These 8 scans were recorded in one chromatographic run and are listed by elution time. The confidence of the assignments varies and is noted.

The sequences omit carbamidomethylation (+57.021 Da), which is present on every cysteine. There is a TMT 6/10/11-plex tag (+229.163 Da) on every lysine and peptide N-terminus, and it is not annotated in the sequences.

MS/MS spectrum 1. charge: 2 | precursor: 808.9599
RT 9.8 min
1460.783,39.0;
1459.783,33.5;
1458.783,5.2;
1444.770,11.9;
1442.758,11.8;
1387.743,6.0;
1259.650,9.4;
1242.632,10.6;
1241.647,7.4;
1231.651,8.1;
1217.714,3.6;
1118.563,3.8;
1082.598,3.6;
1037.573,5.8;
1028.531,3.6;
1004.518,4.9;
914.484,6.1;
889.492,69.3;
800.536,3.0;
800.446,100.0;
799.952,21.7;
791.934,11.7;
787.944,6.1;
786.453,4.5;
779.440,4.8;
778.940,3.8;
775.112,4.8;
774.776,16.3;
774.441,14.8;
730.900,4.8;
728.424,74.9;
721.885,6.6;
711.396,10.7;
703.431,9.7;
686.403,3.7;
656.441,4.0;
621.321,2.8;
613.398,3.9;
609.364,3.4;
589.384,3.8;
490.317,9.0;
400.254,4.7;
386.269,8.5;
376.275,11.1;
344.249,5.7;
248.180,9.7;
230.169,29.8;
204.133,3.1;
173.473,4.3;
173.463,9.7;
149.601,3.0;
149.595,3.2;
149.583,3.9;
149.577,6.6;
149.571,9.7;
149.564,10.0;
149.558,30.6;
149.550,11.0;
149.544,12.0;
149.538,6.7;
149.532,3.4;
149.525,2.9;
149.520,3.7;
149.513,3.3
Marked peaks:
m/z 376.28: y1 +K
m/z 490.32: y2 +N
m/z 589.38: y3 +V
m/z 703.43: y4 +N
m/z 889.49: y6 +GE
m/z 1004.52: y7 +N(+0.98)
m/z 1118.56: y8 +N
m/z 1231.65: y9 +L
m/z 386.27: b1 +R
m/z 613.40: b3 +LN
m/z 728.42: b4 +N(+0.98)
m/z 914.48: b6 +GE
m/z 1028.53: b7 +N
m/z 1241.65: b9 +VN
m/z 621.32: b9^2
m/z 686.40: y4-NH3
m/z 711.40: b4-NH3
m/z 799.95: precursor-H2O^2
m/z 800.45: precursor-NH3^2
m/z 230.17: cleaved tag
Rank 1: RLNN(+0.98)GENVNK (99%)
Modified residues: deamidation on N4 | Molecular formula: C62[13C]8H119N19[15N]2O22 | Theoretical neutral mass: 1615.9048 Da

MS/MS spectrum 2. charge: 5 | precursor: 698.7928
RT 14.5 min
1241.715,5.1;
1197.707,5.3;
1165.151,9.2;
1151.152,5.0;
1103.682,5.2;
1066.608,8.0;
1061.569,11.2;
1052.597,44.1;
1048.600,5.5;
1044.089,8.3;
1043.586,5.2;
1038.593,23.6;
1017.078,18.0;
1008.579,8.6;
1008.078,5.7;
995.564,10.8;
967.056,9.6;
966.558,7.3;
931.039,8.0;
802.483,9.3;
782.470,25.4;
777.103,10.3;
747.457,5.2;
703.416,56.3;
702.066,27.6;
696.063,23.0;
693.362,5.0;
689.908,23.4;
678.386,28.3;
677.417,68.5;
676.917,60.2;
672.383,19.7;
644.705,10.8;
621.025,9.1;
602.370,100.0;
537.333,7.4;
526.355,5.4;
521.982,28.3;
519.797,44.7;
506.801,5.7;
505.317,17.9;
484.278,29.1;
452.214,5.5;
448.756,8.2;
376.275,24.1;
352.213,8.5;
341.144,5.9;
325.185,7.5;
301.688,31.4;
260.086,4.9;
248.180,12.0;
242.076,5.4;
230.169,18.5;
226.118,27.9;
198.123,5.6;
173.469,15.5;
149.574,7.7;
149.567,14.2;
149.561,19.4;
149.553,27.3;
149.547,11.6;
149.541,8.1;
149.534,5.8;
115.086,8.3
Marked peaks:
m/z 376.28: y1 +K
m/z 505.32: y2 +E
m/z 602.37: y3 +P
m/z 301.69: y3^2
m/z 703.42: y4 +T
m/z 352.21: y4^2
m/z 802.48: y5 +V
m/z 1061.57: y8 +N(+0.98)GS
m/z 448.76: b7^2
m/z 484.28: b8^2 +A
m/z 1038.59: b9 +A
m/z 519.80: b9^2
m/z 782.47: b12^2 +PAK
m/z 521.98: b12^3
m/z 931.04: b15^2 +PAE
m/z 621.03: b15^3
m/z 966.56: b16^2 +A
m/z 644.71: b16^3
m/z 1017.08: b17^2 +T
m/z 678.39: b17^3
m/z 1052.60: b18^2 +A
m/z 702.07: b18^3
m/z 1165.15: b20^2 +PQ
m/z 777.10: b20^3
m/z 1008.08: b17-H2O^2
m/z 1043.59: b18-H2O^2
m/z 1044.09: b18-NH3^2
m/z 198.12: internal PQ-CO
m/z 226.12: internal PQ
m/z 242.08: internal N(+0.98)GS-H2O
m/z 260.09: internal N(+0.98)GS
m/z 325.19: internal PQV
m/z 526.36: internal PAK
m/z 230.17: cleaved tag
m/z 967.06: b16^2 isotope
m/z 1008.58: b17-H2O^2 isotope
Rank 1: RPEAAAAAAPAKPAEATAPQVN(+0.98)GSVTPEK via the M+1 peak (85%)
Modified residues: deamidation on N22 | Molecular formula: C144[13C]12H257N38[15N]3O48 | Theoretical neutral mass: 3487.9243 Da

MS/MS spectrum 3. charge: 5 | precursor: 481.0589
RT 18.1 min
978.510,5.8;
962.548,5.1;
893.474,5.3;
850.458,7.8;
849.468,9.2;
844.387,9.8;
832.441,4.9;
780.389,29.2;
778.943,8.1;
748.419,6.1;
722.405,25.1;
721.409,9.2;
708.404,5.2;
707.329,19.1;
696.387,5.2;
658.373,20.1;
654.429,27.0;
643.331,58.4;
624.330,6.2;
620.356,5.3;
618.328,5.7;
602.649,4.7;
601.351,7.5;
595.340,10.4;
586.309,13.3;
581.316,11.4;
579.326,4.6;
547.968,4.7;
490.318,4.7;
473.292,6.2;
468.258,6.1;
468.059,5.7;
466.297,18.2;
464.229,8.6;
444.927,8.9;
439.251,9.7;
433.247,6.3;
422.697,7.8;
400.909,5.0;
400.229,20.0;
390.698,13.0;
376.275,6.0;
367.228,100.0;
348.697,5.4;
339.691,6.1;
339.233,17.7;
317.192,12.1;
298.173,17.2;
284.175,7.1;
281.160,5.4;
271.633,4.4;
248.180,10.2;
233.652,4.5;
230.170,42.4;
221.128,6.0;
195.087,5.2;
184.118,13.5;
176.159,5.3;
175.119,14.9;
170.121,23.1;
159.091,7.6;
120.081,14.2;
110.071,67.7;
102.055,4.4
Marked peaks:
m/z 175.12: y1 +R
m/z 317.19: y3 +AA
m/z 464.23: y4 +M(+15.99)
m/z 707.33: y6 +GW
m/z 844.39: y7 +H
m/z 422.70: y7^2
m/z 602.65: y13^3
m/z 367.23: b1 +H
m/z 184.12: b1^2
m/z 466.30: b2 +V
m/z 233.65: b2^2
m/z 595.34: b3 +E
m/z 298.17: b3^2
m/z 696.39: b4 +T
m/z 348.70: b4^2
m/z 400.91: b6^3 +FK
m/z 658.37: b7^2 +D
m/z 439.25: b7^3
m/z 722.41: b8^2 +Q
m/z 778.94: b9^2 +I
m/z 400.23: y4-CH4SO
m/z 586.31: y5-CH4SO
m/z 643.33: y6-CH4SO
m/z 780.39: y7-CH4SO
m/z 390.70: y7-CH4SO^2
m/z 893.47: y8-CH4SO
m/z 339.69: b4-H2O^2
m/z 339.23: a1
m/z 468.06: precursor-CH4SO^5
m/z 195.09: internal HG
m/z 473.29: internal KD
m/z 601.35: internal KDQ
m/z 620.36: internal FKD
m/z 721.41: internal TFKD
m/z 748.42: internal FKDQ
m/z 102.06: E immonium
m/z 110.07: H immonium
m/z 120.08: F immonium
m/z 159.09: W immonium
m/z 230.17: cleaved tag
m/z 468.26: precursor-CH4SO^5 isotope
Rank 1: HVETFKDQIHGWM(+15.99)AAR via the M+1 peak (98%)
Modified residues: oxidation on M13 | Molecular formula: C102[13C]8H168N28[15N]2O28S | Theoretical neutral mass: 2399.2574 Da

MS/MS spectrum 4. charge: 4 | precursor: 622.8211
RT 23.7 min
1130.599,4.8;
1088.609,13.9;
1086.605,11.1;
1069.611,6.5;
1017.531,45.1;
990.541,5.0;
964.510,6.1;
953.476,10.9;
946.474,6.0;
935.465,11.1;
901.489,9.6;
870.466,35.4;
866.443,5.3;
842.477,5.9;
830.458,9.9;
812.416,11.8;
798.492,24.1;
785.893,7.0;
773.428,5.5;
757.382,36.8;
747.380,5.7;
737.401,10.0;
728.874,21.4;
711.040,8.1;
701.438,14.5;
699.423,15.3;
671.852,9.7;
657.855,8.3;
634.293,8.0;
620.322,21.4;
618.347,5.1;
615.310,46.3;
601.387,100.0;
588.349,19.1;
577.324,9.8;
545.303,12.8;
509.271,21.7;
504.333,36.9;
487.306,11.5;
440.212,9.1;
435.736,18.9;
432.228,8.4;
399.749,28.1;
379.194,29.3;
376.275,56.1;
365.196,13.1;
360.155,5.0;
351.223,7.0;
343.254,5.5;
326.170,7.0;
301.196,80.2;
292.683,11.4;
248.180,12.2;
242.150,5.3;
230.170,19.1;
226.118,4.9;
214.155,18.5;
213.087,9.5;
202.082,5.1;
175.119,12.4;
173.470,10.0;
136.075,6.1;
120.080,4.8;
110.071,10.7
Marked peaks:
m/z 376.28: y1 +K
m/z 504.33: y2 +Q
m/z 601.39: y3 +P
m/z 301.20: y3^2
m/z 773.43: y5 +GD
m/z 830.46: y6 +G
m/z 620.32: b3 +FQD
m/z 757.38: b4 +H
m/z 379.19: b4^2
m/z 870.47: b5 +I
m/z 435.74: b5^2
m/z 1017.53: b6 +F
m/z 509.27: b6^2
m/z 615.31: b8^2 +PD
m/z 671.85: b9^2 +I
m/z 728.87: b10^2 +N
m/z 785.89: b11^2 +N
m/z 487.31: y2-NH3
m/z 292.68: y3-NH3^2
m/z 202.08: internal NS
m/z 213.09: internal PD
m/z 226.12: internal PQ
m/z 326.17: internal PDI
m/z 360.16: internal FPD
m/z 440.21: internal PDIN
m/z 110.07: H immonium
m/z 120.08: F immonium
m/z 230.17: cleaved tag
Rank 1: FQDHIFPDINNSGGDPQK via the M+1 peak (99%)
Modified residues: only the fixed ones | Molecular formula: C105[13C]8H169N27[15N]2O34 | Theoretical neutral mass: 2486.2596 Da

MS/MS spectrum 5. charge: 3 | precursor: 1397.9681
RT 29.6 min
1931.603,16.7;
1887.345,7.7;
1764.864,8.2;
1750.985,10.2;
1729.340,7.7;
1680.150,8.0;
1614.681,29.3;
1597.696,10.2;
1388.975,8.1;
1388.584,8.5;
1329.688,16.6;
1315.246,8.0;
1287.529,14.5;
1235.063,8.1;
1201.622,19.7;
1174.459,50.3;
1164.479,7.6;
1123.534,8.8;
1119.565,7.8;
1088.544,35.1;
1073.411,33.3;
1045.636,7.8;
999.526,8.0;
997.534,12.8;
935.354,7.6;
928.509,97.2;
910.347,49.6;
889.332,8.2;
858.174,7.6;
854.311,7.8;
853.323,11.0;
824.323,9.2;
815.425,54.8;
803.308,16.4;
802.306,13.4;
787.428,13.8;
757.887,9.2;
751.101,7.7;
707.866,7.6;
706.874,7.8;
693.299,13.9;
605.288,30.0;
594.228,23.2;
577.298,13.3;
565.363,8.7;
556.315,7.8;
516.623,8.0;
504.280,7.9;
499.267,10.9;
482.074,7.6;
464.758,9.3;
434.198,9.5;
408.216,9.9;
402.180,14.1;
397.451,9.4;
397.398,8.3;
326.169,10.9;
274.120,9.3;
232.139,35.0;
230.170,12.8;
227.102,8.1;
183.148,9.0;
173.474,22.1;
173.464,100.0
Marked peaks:
m/z 232.14: y2 +GR
m/z 434.20: y4 +SD
m/z 594.23: y5 +C
m/z 693.30: y6 +V
m/z 853.32: y7 +C
m/z 910.35: y8 +G
m/z 1073.41: y9 +Y
m/z 1174.46: y10 +T
m/z 1287.53: y11 +L
m/z 1388.58: y12 +T
m/z 1614.68: y14 +PE
m/z 605.29: b3 +TNC
m/z 815.43: b5 +PI
m/z 928.51: b6 +I
m/z 1088.54: b7 +C
m/z 1201.62: b8 +L
m/z 1329.69: b9 +Q
m/z 577.30: a3
m/z 787.43: a5
m/z 227.10: internal PE
m/z 274.12: internal IC
m/z 326.17: internal PID
m/z 402.18: internal CLQ
m/z 230.17: cleaved tag
Rank 1: TNCPIICLQTTVGSPIDNSCDPETLTYGCVCSDGR via the M+2 peak (95%)
Modified residues: only the fixed ones | Molecular formula: C168[13C]4H278N47[15N]O63S5 | Theoretical neutral mass: 4188.8733 Da

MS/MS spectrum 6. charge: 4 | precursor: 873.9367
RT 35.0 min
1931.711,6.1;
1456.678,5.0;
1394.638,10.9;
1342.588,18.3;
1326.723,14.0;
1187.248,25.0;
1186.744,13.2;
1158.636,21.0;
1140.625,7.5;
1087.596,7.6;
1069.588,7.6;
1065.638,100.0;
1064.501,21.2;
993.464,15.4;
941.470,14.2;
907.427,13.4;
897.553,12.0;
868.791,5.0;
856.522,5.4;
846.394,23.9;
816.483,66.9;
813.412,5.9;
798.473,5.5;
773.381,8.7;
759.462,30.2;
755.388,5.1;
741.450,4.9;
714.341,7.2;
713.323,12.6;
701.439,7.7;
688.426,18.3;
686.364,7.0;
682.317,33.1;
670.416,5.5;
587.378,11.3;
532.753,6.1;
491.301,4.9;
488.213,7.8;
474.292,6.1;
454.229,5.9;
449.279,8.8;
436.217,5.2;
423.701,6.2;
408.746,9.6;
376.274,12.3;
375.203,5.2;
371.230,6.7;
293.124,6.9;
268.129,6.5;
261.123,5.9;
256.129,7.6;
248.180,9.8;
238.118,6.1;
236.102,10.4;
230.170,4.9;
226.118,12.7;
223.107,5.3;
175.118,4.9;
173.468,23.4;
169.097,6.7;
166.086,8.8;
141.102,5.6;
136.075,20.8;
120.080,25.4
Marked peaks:
m/z 166.09: y1 +F
m/z 223.11: y2 +G
m/z 682.32: y7
m/z 907.43: y9 +PQ
m/z 1394.64: y14
m/z 474.29: b2 +LM
m/z 587.38: b3 +I
m/z 688.43: b4 +T
m/z 759.46: b5 +A
m/z 816.48: b6 +G
m/z 1087.60: b9 +PSS
m/z 1158.64: b10 +A
m/z 1326.72: b12 +PA
m/z 670.42: b4-H2O
m/z 741.45: b5-H2O
m/z 798.47: b6-H2O
m/z 1069.59: b9-H2O
m/z 1140.63: b10-H2O
m/z 226.12: internal AGP
m/z 238.12: internal SAP-H2O
m/z 256.13: internal SAP
m/z 454.23: internal PAPTS
m/z 488.21: internal PN(+0.98)GFA
m/z 120.08: F immonium
m/z 136.08: Y immonium
m/z 230.17: cleaved tag
Rank 1: LMITAGPSSAPAPTSPYVQPN(+0.98)GFAPQPTGFGGF (90%)
Modified residues: deamidation on N21 | Molecular formula: C158[13C]4H239N36[15N]O47S | Theoretical neutral mass: 3491.7274 Da

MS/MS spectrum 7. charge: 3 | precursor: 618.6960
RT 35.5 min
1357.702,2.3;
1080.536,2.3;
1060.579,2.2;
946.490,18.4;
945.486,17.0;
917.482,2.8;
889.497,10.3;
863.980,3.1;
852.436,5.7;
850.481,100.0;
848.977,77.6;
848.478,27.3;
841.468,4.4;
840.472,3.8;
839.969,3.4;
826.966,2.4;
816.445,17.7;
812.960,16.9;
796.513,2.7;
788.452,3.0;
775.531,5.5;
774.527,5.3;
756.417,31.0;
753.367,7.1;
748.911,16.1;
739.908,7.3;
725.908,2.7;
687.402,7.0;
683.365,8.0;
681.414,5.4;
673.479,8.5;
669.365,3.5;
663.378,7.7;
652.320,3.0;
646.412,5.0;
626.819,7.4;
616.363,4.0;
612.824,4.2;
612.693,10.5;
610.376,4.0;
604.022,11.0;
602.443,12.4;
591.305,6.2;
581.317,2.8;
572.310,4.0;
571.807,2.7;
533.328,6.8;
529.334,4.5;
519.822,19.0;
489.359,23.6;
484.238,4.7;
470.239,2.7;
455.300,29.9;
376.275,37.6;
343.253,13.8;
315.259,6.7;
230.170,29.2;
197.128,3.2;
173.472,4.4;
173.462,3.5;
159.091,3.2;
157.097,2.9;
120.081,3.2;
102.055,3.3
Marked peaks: none made
Rank 1: unknown

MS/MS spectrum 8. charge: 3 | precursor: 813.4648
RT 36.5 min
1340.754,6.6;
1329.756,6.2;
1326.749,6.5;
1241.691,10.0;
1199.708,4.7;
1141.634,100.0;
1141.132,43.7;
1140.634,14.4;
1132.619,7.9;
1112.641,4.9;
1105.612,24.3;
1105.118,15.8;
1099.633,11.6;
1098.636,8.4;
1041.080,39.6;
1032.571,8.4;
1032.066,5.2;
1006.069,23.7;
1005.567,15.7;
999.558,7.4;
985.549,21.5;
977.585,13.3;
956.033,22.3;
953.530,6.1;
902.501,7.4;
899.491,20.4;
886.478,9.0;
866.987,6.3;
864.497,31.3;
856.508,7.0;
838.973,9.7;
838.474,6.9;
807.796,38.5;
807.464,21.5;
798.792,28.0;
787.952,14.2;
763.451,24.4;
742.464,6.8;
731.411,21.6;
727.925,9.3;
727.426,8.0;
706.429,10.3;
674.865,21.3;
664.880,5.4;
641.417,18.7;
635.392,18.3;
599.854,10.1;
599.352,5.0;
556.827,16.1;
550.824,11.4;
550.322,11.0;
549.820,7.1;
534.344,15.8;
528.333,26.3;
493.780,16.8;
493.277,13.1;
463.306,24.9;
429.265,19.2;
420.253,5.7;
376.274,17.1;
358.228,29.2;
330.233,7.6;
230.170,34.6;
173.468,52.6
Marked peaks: none made
Rank 1: none found

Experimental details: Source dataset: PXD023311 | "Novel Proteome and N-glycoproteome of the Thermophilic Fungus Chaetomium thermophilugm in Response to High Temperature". Material from Thermochaetoides thermophila was analysed. Sample details: strain: CGMCC 3.17990; material: mycelium; medium: CCM medium; time: 3 days growth; temperature: 30, 50 and 55 °C mixed in one TMT set; fraction: 16. The digesting enzyme was trypsin. Which instrument and fragmentation? Q Exactive Plus and HCD.